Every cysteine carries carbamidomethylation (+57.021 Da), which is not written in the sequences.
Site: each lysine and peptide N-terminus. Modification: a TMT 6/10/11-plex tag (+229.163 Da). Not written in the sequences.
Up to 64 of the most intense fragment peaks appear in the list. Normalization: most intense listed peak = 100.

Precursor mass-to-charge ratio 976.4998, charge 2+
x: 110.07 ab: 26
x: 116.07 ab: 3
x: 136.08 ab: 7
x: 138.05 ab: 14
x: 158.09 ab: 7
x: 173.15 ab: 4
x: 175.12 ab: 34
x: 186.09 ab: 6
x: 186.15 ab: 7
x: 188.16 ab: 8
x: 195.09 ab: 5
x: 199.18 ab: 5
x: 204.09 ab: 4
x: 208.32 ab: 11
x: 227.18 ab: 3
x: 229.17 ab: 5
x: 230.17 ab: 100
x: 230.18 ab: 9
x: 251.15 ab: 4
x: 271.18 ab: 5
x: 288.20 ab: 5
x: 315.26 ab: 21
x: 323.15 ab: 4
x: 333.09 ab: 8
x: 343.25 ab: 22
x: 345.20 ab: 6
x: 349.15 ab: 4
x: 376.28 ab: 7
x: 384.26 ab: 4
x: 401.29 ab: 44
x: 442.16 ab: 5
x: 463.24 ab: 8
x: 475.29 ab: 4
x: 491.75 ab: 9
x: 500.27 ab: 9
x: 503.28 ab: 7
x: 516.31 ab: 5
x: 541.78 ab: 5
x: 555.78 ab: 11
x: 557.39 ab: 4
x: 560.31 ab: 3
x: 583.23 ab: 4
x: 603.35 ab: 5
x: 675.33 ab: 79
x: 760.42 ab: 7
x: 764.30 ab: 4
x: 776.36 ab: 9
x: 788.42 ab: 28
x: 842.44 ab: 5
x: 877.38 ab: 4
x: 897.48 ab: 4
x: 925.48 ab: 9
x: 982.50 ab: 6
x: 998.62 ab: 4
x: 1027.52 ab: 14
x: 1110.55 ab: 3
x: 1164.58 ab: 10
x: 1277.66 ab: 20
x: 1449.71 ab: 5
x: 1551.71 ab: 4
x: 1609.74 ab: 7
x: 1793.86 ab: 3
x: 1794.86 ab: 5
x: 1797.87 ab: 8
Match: ICGDIHGQYYDLLR
Probability correct: 0.99
Mods: only the fixed ones; Precursor error: +1.3 ppm; Bond coverage: 12 of 13; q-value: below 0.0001; Precursor neutral mass: 1950.985 Da
Peak assignments:
| m/z | ion |
|---|---|
| 110.07 | Imm-H |
| 136.08 | Imm-Y |
| 158.09 | y1-NH3 |
| 175.12 | y1 |
| 186.09 | internal-GQ |
| 195.09 | internal-HG |
| 199.18 | internal-LL-CO |
| 227.18 | internal-LL |
| 230.17 | intact tag |
| 251.15 | internal-IH |
| 271.18 | y2-NH3 |
| 288.20 | y2 |
| 315.26 | a1 |
| 323.15 | internal-HGQ |
| 333.09 | internal-CGD |
| 343.25 | b1 |
| 349.15 | internal-GQY |
| 384.26 | y3-NH3 |
| 401.29 | y3 |
| 442.16 | internal-YYD |
| 475.29 | a2 |
| 491.75 | b7 2+ |
| 503.28 | b2 |
| 516.31 | y4 |
| 555.78 | b8 2+ |
| 560.31 | b3 |
| 675.33 | b4 |
| 760.42 | a5 |
| 776.36 | b11 2+ |
| 788.42 | b5 |
| 842.44 | y6 |
| 897.48 | a6 |
| 925.48 | b6 |
| 982.50 | b7 |
| 1027.52 | y8 |
| 1110.55 | b8 |
| 1164.58 | y9 |
| 1277.66 | y10 |
| 1449.71 | y12 |
| 1551.71 | b11 |
| 1609.74 | y13 |

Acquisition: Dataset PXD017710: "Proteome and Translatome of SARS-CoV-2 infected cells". Sample species: Homo sapiens. Experimental condition: run type: fraction series; material: cells; fraction: 4. Proteolysis: trypsin. Tandem mass spectra were obtained on Q Exactive HF by means of HCD fragmentation.